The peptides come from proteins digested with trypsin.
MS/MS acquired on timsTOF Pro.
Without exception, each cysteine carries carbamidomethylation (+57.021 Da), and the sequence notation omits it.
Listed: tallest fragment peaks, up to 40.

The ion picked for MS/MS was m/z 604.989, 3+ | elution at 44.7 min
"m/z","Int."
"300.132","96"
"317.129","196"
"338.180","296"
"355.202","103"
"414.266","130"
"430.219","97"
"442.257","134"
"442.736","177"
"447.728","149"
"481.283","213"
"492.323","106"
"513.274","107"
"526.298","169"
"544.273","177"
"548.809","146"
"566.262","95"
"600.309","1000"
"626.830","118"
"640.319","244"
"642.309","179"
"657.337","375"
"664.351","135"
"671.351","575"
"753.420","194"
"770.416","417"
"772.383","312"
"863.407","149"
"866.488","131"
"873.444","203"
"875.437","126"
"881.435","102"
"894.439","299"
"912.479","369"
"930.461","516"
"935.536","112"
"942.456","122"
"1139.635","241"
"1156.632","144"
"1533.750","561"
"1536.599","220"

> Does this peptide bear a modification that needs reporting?
None.

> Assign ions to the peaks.
int QGM	317.13
y2	338.18
y9-H2O²⁺	513.27
b5	526.30
y4	600.31
b6-NH3	640.32
b6	657.34
y12-NH3²⁺	664.35
y5	671.35
b7	770.42
b8-NH3	866.49
y7	873.44
y8	930.46
y10	1156.63

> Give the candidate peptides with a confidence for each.
LINQGMILGTTAYVYR
Match probability: 90%

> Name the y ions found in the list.
y2, y4, y5, y7, y8 and y10.

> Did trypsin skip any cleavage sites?
None were missed.

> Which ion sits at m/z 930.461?
That peak, m/z 930.461, is y8: the last 8 residues (GTTAYVYR), charge 1+.